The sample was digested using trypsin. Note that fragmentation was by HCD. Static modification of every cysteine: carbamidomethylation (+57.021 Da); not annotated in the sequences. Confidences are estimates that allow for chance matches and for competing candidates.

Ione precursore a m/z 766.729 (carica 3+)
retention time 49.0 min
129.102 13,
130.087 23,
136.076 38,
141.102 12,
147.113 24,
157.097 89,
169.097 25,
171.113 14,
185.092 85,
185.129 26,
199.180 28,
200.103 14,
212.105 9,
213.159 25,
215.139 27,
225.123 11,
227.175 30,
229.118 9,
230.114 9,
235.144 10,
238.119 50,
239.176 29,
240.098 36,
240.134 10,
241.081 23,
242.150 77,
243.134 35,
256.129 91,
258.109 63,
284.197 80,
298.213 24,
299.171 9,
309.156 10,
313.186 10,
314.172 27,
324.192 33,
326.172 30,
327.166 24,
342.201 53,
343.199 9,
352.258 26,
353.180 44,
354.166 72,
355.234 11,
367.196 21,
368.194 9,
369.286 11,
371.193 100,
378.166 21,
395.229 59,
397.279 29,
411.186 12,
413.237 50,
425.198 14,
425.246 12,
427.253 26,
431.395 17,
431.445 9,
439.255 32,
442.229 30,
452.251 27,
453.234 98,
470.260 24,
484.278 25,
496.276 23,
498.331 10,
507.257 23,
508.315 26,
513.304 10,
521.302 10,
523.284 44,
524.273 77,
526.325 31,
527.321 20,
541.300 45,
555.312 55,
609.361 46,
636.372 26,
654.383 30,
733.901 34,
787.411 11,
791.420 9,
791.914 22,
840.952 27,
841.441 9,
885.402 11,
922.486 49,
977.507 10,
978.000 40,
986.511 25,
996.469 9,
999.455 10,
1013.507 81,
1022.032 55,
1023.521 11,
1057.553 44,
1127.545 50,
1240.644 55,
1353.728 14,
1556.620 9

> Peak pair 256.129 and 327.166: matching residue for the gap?
The peaks are 71.037 apart, matching alanine (A) with residue mass 71.037.

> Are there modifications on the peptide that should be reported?
No reportable modification.

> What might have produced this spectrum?
SPAAQYVDLLLNPERYTGYK
Probability: 0.99
Other possibilities: none in contention

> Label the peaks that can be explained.
129.102 y1-18, 130.087 y1-17, 136.076 immonium Y, 147.113 y1, 157.097 a2, 185.092 b2, 238.119 b3-18, 240.134 internal-PAA, 256.129 b3, 299.171 a4, 309.156 b4-18, 327.166 b4, 342.201 internal-DLL, 367.196 y3, 368.194 internal-PAAQ, 378.166 internal-YVD, 507.257 y8^2, 733.901 y12^2, 787.411 y6, 791.420 y13^2, 840.952 y14^2, 922.486 y15^2, 977.507 y16-18^2, 978.000 y16-17^2, 986.511 y16^2, 996.469 y8-17, 1013.507 y8, 1022.032 y17^2, 1057.553 y18^2, 1127.545 y9, 1240.644 y10, 1353.728 y11

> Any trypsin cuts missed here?
Uncut after R15; total 1.

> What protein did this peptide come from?
ERO1-like protein beta (ERO1B, Q86YB8), residues 172 to 191.

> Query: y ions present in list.
y1, y3, y6, y8, y9, y10, y11, y12, y13, y14, y15, y16, y17 and y18.

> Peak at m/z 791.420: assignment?
Ion: y13^2. m/z: 791.420. Corresponds to the last 13 residues (DLLLNPERYTGYK), charge 2+.